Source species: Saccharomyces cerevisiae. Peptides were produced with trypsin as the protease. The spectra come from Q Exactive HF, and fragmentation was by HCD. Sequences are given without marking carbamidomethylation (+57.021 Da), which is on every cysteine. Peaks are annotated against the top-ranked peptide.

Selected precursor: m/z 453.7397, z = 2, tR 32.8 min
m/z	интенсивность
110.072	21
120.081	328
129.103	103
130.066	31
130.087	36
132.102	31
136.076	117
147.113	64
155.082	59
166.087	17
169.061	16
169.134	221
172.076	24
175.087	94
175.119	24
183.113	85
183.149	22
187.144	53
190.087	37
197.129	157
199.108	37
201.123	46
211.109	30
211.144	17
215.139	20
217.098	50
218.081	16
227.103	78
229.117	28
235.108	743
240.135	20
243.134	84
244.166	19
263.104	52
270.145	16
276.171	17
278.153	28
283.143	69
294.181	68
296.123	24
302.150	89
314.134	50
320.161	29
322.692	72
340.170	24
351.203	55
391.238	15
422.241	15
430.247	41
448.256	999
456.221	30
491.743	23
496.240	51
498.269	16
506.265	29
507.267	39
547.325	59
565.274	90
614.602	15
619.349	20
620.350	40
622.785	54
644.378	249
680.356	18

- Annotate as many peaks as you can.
  147.113 [y1]; 294.181 [y2]; 351.203 [y3]; 448.256 [y4]; 547.325 [y5]; 644.378 [y6]; 322.692 [y6++]; 263.104 [b2]; 129.103 [y1-H2O]; 130.087 [y1-NH3]; 276.171 [y2-H2O]; 430.247 [y4-H2O]; 235.108 [a2]; 155.082 [int. PG]; 169.134 [int. PV-CO]; 197.129 [int. PV]; 302.150 [int. PGF]; 498.269 [int. PVPGF]; 120.081 [imm F]

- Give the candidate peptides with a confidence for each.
  DFPVPGFK (0.99)

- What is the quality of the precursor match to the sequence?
  Using the theoretical m/z of 453.7396, one obtains an error of +0.2 ppm.

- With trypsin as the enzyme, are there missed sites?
  Zero.

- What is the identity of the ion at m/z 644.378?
  m/z 644.378, ion y6, the last 6 residues (PVPGFK), charge 1+.